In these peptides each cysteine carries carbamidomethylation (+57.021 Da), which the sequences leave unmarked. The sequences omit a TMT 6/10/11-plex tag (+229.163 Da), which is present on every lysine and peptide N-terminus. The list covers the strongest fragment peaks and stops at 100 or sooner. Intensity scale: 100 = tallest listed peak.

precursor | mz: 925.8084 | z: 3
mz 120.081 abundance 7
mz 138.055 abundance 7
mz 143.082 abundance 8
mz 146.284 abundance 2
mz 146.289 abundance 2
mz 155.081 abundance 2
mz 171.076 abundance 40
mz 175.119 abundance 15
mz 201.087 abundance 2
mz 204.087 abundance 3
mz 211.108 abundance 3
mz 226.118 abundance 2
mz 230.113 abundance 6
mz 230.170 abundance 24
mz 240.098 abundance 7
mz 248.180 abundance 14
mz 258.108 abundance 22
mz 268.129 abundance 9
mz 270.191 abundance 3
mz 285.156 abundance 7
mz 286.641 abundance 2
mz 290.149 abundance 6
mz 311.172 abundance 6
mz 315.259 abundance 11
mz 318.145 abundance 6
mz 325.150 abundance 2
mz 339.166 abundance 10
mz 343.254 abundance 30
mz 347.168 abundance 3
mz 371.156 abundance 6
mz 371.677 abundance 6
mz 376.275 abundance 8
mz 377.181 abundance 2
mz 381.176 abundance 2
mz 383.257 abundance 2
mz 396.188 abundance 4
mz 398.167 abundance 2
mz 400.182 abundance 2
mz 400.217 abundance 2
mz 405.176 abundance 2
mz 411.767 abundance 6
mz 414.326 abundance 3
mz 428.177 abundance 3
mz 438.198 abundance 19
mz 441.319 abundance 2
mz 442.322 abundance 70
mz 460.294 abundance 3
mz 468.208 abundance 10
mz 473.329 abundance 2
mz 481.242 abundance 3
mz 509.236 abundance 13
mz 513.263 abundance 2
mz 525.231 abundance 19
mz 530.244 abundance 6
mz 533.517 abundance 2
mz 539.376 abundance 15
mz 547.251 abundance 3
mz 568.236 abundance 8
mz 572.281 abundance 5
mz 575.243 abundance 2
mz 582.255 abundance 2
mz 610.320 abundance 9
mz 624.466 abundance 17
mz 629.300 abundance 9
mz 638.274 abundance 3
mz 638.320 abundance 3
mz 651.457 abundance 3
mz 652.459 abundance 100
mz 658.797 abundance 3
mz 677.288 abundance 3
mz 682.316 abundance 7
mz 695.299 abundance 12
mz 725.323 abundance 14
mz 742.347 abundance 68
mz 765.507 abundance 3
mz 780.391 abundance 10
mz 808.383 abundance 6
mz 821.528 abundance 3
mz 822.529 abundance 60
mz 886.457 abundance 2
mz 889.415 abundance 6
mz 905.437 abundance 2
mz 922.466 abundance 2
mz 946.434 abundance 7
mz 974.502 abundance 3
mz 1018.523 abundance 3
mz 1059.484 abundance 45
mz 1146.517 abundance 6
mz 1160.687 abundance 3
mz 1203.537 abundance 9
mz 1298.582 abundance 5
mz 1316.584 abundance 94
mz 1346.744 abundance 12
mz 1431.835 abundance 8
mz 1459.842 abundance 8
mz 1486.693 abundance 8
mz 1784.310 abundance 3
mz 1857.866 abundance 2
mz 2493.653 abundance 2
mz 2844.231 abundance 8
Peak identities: [(175.119, "y1"), (290.149, "y2"), (347.168, "y3"), (572.281, "y5"), (286.641, "y5^2"), (629.300, "y6"), (742.347, "y7"), (371.677, "y7^2"), (889.415, "y8"), (946.434, "y9"), (1059.484, "y10"), (530.244, "y10^2"), (1146.517, "y11"), (1203.537, "y12"), (1316.584, "y13"), (658.797, "y13^2"), (1486.693, "y15"), (343.254, "b1"), (442.322, "b2"), (539.376, "b3"), (652.459, "b4"), (765.507, "b5"), (822.529, "b6"), (1160.687, "b10"), (1346.744, "b12"), (1459.842, "b13"), (725.323, "y7-17"), (1298.582, "y13-18"), (315.259, "a1"), (414.326, "a2"), (624.466, "a4"), (1431.835, "a13"), (143.082, "int P(+15.99)G-28"), (155.081, "int GP"), (171.076, "int P(+15.99)G"), (201.087, "int AE"), (211.108, "int PP(+15.99)"), (226.118, "int PQ"), (240.098, "int GAE-18"), (258.108, "int GAE"), (268.129, "int P(+15.99)GP"), (318.145, "int P(+15.99)GF"), (325.150, "int GPP(+15.99)G"), (339.166, "int PP(+15.99)GA"), (371.156, "int P(+15.99)GAE"), (381.176, "int P(+15.99)GPP(+15.99)"), (396.188, "int P(+15.99)GPQ"), (398.167, "int PQGD"), (405.176, "int SP(+15.99)GF"), (428.177, "int P(+15.99)GAEG"), (438.198, "int P(+15.99)GPP(+15.99)G"), (468.208, "int PP(+15.99)GAE"), (509.236, "int P(+15.99)GPP(+15.99)GA"), (525.231, "int PP(+15.99)GAEG"), (568.236, "int P(+15.99)GPQGD"), (575.243, "int P(+15.99)GSP(+15.99)GF"), (120.081, "imm(F)"), (230.170, "tag ion")]
Hits:
- IVPLP(+15.99)GPP(+15.99)GAEGLP(+15.99)GSP(+15.99)GFP(+15.99)GPQGDR 0.75
Neutral mass: 2774.403 Da

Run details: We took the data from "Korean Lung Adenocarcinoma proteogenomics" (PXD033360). The sample was sourced from Homo sapiens. Experimental condition: material: lung tissue; clinical group: never-smoker lung adenocarcinoma without EGFR or ALK alteration; extract: tryptic peptides, high-pH reversed-phase fraction, global proteome; fraction: 2. Digest: trypsin. Instrument: Q Exactive, HCD.